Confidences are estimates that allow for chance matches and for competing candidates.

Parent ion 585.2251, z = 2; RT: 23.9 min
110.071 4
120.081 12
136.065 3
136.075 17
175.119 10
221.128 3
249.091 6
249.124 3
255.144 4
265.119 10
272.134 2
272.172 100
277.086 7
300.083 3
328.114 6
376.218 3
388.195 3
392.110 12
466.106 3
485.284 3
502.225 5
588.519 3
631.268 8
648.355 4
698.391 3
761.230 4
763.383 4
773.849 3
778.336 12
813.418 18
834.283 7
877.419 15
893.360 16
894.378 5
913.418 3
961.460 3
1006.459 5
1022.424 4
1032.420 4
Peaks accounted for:
175.119: y1 +R
272.172: y2 +P
502.225: y4 +DD
631.268: y5 +E
778.336: y6 +F
893.360: y7 +D
277.086: b2 +M(+15.99)E
392.110: b3 +D
255.144: y2-NH3
328.114: b3-CH4SO
834.283: b7-CH4SO
249.091: a2
120.081: imm(F)
Candidate: M(+15.99)EDFEDDPR
Probability correct: 0.99
Mass error: +1.2 ppm
Bond coverage: 6 of 8
Protein: WD repeat domain 13 (Wdr13, G3V6Q3)
Location: 93-101
Species: Rattus norvegicus

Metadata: Sample from Rattus norvegicus. Protease: trypsin. Instrument and fragmentation method: Orbitrap Exploris 480, HCD.